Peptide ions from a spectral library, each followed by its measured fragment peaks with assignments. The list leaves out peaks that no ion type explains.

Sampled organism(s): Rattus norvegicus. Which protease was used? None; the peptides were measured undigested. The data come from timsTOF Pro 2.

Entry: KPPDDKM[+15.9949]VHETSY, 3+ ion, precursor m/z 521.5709
1562.700 ... 1000 <precursor>
1381.624 ... 974 <b12>
1434.612 ... 798 <y12>
1337.553 ... 584 <y11>
1363.601 ... 559 <b12-H2O>
1294.600 ... 282 <b11>
1276.578 ... 235 <b11-H2O>
1125.494 ... 208 <y9>
1416.606 ... 160 <y12-H2O>
636.265 ... 141 <y5>
553.253 ... 117 <b5>
1061.492 ... 110 <y9-CH4SO>
597.277 ... 92 <b10++>
Match confidence: 99%

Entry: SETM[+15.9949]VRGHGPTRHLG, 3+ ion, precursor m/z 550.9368
1650.792 ... 1000 <precursor>
1434.726 ... 311 <y13>
1370.725 ... 165 <y13-CH4SO>
737.395 ... 64 <y7>
1333.674 ... 59 <y12>
680.376 ... 54 <y6>
1186.638 ... 35 <y11>
886.420 ... 24 <a8>
914.398 ... 24 <b8>
1462.689 ... 15 <b13>
782.393 ... 15 <y14++>
720.374 ... 14 <y7-NH3>
907.422 ... 12 <b9-CH4SO>
521.926 ... 10 <y14+++>
1545.752 ... 10 <y14-H2O>
1499.768 ... 10 <y14-CH4SO>
Match confidence: 99%

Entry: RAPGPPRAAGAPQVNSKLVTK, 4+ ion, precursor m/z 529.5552
1002.542 ... 1000 <b11>
974.548 ... 730 <a11>
1227.657 ... 497 <b13>
1199.666 ... 363 <a13>
789.477 ... 222 <y7>
931.510 ... 182 <b10>
1768.953 ... 149 <b18>
1527.809 ... 103 <b16>
524.294 ... 70 <PRAAGA internal>
382.216 ... 69 <b4>
1751.969 ... 68 <b18-NH3>
1868.034 ... 64 <b19>
675.433 ... 61 <y6>
663.874 ... 61 <b14++>
888.547 ... 57 <y8>
819.444 ... 54 <b17-H2O++>
1209.666 ... 50 <b13-H2O>
460.309 ... 45 <y4>
720.879 ... 39 <b15++>
Match confidence: 99%

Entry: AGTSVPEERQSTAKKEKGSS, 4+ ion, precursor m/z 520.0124
1661.837 ... 1000 <y15>
1987.977 ... 322 <y19-H2O>
1847.938 ... 131 <y17>
1643.814 ... 118 <y15-H2O>
1760.892 ... 115 <y16>
2006.005 ... 70 <y19>
1564.774 ... 46 <y14>
635.330 ... 43 <y6>
479.247 ... 34 <y13+++>
507.232 ... 31 <y5>
1948.970 ... 27 <y18>
880.955 ... 26 <y16++>
763.426 ... 23 <y7>
1435.739 ... 23 <y13>
650.328 ... 22 <y18+++>
1546.764 ... 20 <y14-H2O>
378.193 ... 19 <y4>
977.513 ... 15 <b19-H2O++>
Match confidence: 99%

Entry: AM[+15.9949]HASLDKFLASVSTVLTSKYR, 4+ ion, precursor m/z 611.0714
654.348 ... 1000 <y5>
767.435 ... 773 <y6>
1054.582 ... 583 <y9>
1424.799 ... 333 <y13>
1311.730 ... 292 <y12>
553.307 ... 224 <y4>
742.310 ... 223 <b7>
1240.695 ... 220 <y11>
866.500 ... 200 <y7>
1288.637 ... 198 <b12>
1017.477 ... 147 <b9>
1270.623 ... 146 <b12-H2O>
678.316 ... 140 <b7-CH4SO>
1456.731 ... 124 <b14-H2O>
741.735 ... 114 <y20+++>
779.388 ... 111 <b15-H2O++>
427.167 ... 104 <b4>
967.551 ... 99 <y8>
637.327 ... 97 <y5-NH3>
466.270 ... 92 <y3>
565.782 ... 85 <b10++>
Match confidence: 99%